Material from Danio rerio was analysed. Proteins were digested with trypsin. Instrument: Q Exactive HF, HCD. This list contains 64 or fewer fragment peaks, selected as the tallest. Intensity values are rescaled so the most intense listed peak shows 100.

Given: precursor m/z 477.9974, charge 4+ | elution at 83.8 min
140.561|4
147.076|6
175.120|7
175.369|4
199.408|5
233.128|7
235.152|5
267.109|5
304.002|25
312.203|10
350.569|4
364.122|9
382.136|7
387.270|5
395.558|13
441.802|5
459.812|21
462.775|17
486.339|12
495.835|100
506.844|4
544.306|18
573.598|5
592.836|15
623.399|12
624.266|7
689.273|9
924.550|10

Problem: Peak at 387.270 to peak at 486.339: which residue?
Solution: Observed difference: 99.069. Matching residue: valine (V). Residue mass: 99.068.

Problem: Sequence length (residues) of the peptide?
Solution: The peptide is 16 residues long.

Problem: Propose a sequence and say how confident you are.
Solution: EHDIETPYGMLHVVIR [secure]

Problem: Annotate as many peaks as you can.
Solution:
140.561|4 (?)
147.076|6 (?)
175.120|7 (y1)
175.369|4 (?)
199.408|5 (?)
233.128|7 (?)
235.152|5 (?)
267.109|5 (b2)
304.002|25 (?)
312.203|10 (y5(2+))
350.569|4 (?)
364.122|9 (b3-H2O)
382.136|7 (b3)
387.270|5 (y3)
395.558|13 (y10(3+))
441.802|5 (?)
459.812|21 (?)
462.775|17 (y8(2+))
486.339|12 (y4)
495.835|100 (?)
506.844|4 (?)
544.306|18 (y9(2+))
573.598|5 (?)
592.836|15 (y10(2+))
623.399|12 (y5)
624.266|7 (b5)
689.273|9 (?)
924.550|10 (y8)

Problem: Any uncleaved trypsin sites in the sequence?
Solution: Missed cleavages: none.

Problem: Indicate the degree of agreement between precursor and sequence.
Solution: The error is +2.2 ppm, given a calculated m/z of 477.9964.

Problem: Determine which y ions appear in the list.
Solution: y1, y3, y4, y5, y8, y9 and y10.